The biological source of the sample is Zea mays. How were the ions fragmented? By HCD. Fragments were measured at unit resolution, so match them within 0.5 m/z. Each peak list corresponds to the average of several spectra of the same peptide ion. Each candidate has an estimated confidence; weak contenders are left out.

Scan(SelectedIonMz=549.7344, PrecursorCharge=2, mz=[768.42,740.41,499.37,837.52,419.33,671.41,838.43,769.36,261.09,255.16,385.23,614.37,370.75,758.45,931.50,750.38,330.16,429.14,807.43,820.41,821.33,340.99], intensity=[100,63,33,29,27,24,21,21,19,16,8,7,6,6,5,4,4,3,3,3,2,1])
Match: YPS[Phospho]GDNIPR
Chance of being right: 99%
Next best: nothing close
Molecular formula: C44H68N13O18P
Calculated monoisotopic mass: 1097.4543 Da
Share of listed intensity explained: 64%
Bonds covered: 5 of 8
Identified fragments: 255.16 y2-NH3 | 261.09 b2 | 330.16 b3-H3PO4 | 370.75 y7-H3PO4++ | 385.23 y3 | 419.33 y8-H3PO4++ | 499.37 y4 | 614.37 y5 | 671.41 y6 | 740.41 y7-H3PO4 | 820.41 y7-H2O | 837.52 y8-H3PO4 | 838.43 y7